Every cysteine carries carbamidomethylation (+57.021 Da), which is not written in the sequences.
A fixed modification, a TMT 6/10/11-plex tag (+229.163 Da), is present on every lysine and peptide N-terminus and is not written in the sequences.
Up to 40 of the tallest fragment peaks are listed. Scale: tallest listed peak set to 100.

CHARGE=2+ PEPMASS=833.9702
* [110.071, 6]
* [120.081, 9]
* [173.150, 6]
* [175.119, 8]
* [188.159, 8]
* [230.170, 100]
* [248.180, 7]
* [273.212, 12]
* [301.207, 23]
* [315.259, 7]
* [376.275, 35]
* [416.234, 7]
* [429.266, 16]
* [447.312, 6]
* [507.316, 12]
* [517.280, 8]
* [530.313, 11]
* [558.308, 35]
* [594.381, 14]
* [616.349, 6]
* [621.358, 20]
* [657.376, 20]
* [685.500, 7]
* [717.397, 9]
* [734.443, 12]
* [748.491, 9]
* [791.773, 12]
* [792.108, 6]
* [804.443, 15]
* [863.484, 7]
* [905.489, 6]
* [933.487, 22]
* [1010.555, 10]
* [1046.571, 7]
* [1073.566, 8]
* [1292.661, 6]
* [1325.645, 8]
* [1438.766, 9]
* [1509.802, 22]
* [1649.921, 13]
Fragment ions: y1 +K at 376.275, y2 +A at 447.312, y3 +F at 594.381, b2 +GE at 416.234, b3 +T at 517.280, b5 +LS at 717.397, b8 +IQD at 1073.566, immonium F at 120.081, whole tag at 230.170
Ranking:
1. GETLSIQDFAK (0.99)
Error: -5.1 ppm
Explained intensity: 35%
Cleavages seen: 6 of 10
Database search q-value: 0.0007
Protein: Ribosomal RNA small subunit methyltransferase A (rsmA, Q932G1)
Taxon: Staphylococcus aureus

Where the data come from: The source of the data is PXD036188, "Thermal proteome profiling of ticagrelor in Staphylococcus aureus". The biological source of the sample is Staphylococcus aureus. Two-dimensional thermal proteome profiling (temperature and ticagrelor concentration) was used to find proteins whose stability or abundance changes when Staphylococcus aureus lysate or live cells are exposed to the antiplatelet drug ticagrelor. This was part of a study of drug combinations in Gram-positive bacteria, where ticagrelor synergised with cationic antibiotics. The digest was prepared with trypsin. Spectrometer: Q Exactive.